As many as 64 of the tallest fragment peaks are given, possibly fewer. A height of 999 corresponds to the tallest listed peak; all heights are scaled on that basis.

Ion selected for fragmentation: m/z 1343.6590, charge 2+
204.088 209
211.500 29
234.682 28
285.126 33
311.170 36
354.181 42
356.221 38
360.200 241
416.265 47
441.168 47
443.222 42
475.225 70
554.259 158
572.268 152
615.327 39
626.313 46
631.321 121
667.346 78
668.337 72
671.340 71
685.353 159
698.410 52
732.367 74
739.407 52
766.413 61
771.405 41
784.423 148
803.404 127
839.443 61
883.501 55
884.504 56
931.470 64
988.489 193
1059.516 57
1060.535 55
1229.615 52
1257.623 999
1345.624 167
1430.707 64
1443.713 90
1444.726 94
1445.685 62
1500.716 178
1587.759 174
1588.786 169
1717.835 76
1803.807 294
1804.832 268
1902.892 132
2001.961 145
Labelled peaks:
internal LEI	356.22
y3	360.20
b6	443.22
y4	475.23
b7-H2O	554.26
b7	572.27
y6	631.32
b8-H2O	667.35
b8	685.35
y7	732.37
b9-H2O	766.41
b9	784.42
y8	803.40
b10	883.50
b10 13C	884.50
y10	931.47
y11	988.49
y12	1059.52
y14	1257.62
y15	1443.71
y15 13C	1444.73
y16	1500.72
y17	1587.76
y19	1803.81
y20	1902.89
y21	2001.96
Candidate: AGGGSLEIVVSESGWPTAGGAATGVDNAR
Certainty: 99%
Modifications: none
Molecular formula: C113H180N34O42
Precursor mass error: +1.5 ppm
Share of listed intensity explained: 69%
Bonds covered: 17 of 28

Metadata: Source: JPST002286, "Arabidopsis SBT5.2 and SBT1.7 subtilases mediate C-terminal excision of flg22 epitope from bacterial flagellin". Conditions of this sample: organism: Arabidopsis thaliana; strain: Columbia; material: submerged culture medium; genotype: wild type; medium: B5 liquid medium with 1% sucrose; extract: Lys-C/trypsin digest. The digestion used trypsin. The peptide ions were fragmented by HCD; the mass spectrometer was Q Exactive.